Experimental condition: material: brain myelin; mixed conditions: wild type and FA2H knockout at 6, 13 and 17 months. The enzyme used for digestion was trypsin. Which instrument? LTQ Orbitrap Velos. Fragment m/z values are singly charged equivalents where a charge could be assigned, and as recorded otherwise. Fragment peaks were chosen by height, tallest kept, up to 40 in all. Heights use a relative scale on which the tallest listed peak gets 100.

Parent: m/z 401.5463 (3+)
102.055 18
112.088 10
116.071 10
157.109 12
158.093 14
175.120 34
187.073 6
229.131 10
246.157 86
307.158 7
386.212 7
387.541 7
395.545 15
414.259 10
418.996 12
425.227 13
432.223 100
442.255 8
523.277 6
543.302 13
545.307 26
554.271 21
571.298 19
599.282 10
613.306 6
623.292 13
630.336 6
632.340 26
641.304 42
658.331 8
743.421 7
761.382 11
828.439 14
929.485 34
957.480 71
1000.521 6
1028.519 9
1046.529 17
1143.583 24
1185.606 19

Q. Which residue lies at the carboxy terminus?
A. Arginine [R].

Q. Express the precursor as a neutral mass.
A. 1201.617 Da, from (m/z − 1.00728) × 3.

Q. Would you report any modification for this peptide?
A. None.

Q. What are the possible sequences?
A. RREESLGEAR
ID confidence: almost certain

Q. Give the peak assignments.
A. {"102.055": "imm. E", "112.088": "imm. R-NH3", "157.109": "b2²⁺", "158.093": "y1-NH3", "175.120": "y1", "187.073": "int GE", "229.131": "y2-NH3", "246.157": "y2", "386.212": "b6²⁺", "395.545": "precursor-H2O³⁺", "414.259": "a3", "425.227": "b3-NH3", "432.223": "y4", "442.255": "b3", "543.302": "a4", "545.307": "y5", "554.271": "b4-NH3", "571.298": "b4", "630.336": "a5", "632.340": "y6", "641.304": "b5-NH3", "658.331": "b5", "761.382": "y7", "828.439": "b7", "929.485": "a8", "957.480": "b8", "1000.521": "a9", "1028.519": "b9", "1046.529": "y9"}

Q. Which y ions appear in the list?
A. y1, y2, y4, y5, y6, y7 and y9.